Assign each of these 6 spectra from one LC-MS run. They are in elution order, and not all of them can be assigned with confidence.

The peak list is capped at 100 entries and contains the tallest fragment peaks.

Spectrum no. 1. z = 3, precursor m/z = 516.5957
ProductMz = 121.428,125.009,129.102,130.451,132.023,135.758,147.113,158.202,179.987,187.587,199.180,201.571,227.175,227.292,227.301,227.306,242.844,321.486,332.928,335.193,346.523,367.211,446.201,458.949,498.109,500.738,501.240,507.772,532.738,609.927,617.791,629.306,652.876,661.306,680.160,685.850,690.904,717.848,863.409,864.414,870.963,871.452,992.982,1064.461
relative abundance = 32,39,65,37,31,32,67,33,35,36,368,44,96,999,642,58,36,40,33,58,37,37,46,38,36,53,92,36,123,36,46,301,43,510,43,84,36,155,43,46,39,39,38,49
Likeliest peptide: IISGIHM[+15.9949]QTSESTK - probable, 90%
Residues whose order the peaks leave open: G4-I5, H6-E11, S12-T13
Interpreted peaks: 129.102 = y1-H2O | 147.113 = y1 | 199.180 = a2 | 227.175 = b2 | 335.193 = y3 | 500.738 = y9-CH4SO²⁺ | 532.738 = y9²⁺ | 617.791 = y11²⁺ | 629.306 = y12-CH4SO²⁺ | 661.306 = y12²⁺ | 685.850 = y13-CH4SO²⁺ | 717.848 = y13²⁺ | 863.409 = y8-CH4SO | 864.414 = y8-CH4SO M+1 | 1064.461 = y9

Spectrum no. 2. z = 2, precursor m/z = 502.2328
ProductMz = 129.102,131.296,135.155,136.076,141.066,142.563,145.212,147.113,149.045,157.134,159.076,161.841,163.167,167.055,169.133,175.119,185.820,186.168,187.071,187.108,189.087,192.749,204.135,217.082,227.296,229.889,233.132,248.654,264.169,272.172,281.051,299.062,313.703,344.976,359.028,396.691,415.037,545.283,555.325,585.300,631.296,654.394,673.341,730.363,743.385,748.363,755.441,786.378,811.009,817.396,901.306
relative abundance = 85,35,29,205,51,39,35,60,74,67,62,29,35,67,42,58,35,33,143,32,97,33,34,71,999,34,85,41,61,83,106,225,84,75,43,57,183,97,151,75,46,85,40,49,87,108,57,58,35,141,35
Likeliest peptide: GESGQSWPR - probable, 90%
Residues whose order the peaks leave open: G1-E2, S6-W7
Interpreted peaks: 159.076 = a2 | 175.119 = y1 | 187.071 = b2 | 272.172 = y2 | 545.283 = y4 | 673.341 = y5 | 730.363 = y6 | 817.396 = y7

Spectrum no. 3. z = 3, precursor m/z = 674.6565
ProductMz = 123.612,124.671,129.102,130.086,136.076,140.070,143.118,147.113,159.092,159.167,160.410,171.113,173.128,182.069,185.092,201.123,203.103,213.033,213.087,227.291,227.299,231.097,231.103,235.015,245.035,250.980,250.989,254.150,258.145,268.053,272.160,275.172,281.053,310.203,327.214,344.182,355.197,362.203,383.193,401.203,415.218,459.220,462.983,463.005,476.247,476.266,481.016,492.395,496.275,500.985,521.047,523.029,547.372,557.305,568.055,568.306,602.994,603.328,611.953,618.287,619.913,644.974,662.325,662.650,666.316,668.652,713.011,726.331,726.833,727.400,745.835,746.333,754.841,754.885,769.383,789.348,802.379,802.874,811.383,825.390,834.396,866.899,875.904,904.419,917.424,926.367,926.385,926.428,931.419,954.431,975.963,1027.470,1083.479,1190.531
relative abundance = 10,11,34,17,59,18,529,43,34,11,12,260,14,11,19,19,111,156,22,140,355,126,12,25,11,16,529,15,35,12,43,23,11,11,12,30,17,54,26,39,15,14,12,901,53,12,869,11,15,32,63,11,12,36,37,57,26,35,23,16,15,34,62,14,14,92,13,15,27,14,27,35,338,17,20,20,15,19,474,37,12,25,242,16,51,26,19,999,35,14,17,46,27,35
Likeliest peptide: unidentified

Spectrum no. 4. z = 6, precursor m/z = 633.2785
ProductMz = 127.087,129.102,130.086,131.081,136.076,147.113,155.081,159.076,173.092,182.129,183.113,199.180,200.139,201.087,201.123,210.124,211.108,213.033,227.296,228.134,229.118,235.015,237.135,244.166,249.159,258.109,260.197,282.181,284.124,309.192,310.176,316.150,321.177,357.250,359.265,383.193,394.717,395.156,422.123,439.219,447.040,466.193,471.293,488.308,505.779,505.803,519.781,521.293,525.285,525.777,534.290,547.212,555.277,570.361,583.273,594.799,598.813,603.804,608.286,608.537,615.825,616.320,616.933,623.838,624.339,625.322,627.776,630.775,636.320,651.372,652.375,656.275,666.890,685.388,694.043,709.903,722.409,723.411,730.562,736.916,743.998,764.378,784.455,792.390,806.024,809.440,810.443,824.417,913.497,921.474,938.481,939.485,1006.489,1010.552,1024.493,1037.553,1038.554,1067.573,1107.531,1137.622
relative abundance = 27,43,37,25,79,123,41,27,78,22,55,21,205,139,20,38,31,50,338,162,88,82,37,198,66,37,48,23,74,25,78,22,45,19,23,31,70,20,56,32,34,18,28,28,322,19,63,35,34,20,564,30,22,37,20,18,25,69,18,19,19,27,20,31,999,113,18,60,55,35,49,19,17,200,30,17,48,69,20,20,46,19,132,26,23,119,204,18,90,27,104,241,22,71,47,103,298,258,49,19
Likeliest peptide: unknown
Part of the spectrum fits: QVVESAYEVIK (2+, m/z 632.84): 147.113 = y1 | 228.134 = b2 | 260.197 = y2 | 359.265 = y3 | 488.308 = y4 | 651.372 = y5 | 722.409 = y6 | 809.440 = y7 | 938.481 = y8 | 1037.553 = y9

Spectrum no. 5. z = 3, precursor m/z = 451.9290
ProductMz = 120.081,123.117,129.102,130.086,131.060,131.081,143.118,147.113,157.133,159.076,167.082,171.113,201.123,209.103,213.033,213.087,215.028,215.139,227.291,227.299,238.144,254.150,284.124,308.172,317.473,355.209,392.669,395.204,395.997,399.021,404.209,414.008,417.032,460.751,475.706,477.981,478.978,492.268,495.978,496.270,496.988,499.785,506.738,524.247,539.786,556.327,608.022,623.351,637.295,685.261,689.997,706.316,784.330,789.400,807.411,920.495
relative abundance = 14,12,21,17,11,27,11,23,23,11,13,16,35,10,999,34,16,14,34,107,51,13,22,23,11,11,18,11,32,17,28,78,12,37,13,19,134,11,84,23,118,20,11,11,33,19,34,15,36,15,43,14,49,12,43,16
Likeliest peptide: ELIERIPELNK - probable, 90%
Residues whose order the peaks leave open: E1-L2, E4-L9
Interpreted peaks: 129.102 = y1-H2O | 130.086 = y1-NH3 | 131.081 = y2²⁺ | 147.113 = y1 | 215.139 = a2 | 499.785 = y8²⁺ | 556.327 = y9²⁺ | 623.351 = b5-H2O

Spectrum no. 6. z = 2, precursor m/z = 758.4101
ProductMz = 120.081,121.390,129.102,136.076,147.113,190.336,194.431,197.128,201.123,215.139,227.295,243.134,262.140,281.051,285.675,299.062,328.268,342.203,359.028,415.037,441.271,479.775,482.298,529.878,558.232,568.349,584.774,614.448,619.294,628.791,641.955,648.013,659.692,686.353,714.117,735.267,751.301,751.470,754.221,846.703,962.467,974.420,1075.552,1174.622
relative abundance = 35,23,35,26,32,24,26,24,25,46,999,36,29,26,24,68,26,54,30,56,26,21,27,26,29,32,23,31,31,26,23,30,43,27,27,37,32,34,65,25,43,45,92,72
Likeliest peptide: EIVVLETLEDIDK - confident, 99%
Residues whose order the peaks leave open: E1-I2, E6-L8, E9-I11
Interpreted peaks: 129.102 = y1-H2O | 147.113 = y1 | 215.139 = a2 | 243.134 = b2 | 262.140 = y2 | 342.203 = b3 | 441.271 = b4 | 619.294 = y5 | 962.467 = y8 | 1075.552 = y9 | 1174.622 = y10

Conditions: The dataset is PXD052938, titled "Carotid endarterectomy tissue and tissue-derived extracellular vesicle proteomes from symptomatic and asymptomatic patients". In terms of species, the sample is from Homo sapiens. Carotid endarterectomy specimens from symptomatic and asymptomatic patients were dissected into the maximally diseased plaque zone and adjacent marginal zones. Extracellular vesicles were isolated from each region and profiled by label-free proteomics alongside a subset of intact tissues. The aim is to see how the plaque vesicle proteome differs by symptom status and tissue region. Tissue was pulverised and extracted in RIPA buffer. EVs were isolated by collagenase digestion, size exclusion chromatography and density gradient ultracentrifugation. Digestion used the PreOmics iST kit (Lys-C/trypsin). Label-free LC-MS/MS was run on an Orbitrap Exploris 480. Digestion of the proteins employed trypsin. Tandem mass spectra were obtained on Orbitrap Exploris 480 by means of HCD fragmentation.